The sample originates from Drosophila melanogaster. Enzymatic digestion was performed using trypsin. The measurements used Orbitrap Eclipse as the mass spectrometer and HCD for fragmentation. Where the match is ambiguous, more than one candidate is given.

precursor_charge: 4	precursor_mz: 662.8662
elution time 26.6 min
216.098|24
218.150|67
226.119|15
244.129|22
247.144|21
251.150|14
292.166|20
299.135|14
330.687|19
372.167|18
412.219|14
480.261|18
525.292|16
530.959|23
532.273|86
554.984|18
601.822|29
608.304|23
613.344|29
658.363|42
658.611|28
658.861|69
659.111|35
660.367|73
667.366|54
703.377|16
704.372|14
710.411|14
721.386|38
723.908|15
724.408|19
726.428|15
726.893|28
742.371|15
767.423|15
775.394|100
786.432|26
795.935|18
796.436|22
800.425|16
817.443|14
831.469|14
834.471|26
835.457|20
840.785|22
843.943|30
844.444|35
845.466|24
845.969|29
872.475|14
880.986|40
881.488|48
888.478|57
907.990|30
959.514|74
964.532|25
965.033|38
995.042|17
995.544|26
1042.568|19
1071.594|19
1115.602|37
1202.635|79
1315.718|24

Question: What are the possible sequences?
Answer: KYSQTIIKSFHISGVALDKGQEAK
Posterior probability: 99%

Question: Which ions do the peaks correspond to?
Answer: 775.394 y7 | 532.273 y5 | 1202.635 y12 | 959.514 y9 | 660.367 y6 | 658.861 p-NH3++++ isotope | 218.150 y2 | 888.478 y8 | 667.366 b11++ | 881.488 b16++ isotope | 658.363 y13++ | 880.986 b16++ | 721.386 b6 | 965.033 y18++ isotope | 1115.602 y11 | 659.111 p-NH3++++ 2nd isotope | 844.444 y16++ isotope | 907.990 y17++ | 843.943 y16++ | 845.969 b15++ isotope | 601.822 y12++ | 726.893 y14++ | 658.611 p-NH3++++ | 786.432 y22+++ | 834.471 b7 | 995.544 b18++ isotope | 964.532 y18++ | 845.466 b15++ | 216.098 internal SQ | 1315.718 y13 | 530.959 b14+++ | 608.304 b5 | 840.785 y23+++ | 796.436 b14++ isotope | 244.129 internal DK | 292.166 b2 | 330.687 y6++ | 1071.594 y20++ | 724.408 b12++ isotope | 372.167 internal SFH | 480.261 y9++ | 795.935 b14++ | 995.042 b18++ | 800.425 y15++ | 703.377 b6-H2O | 723.908 b12++ | 767.423 b13++ | 817.443 b7-NH3 | 251.150 internal HI | 872.475 b16-NH3++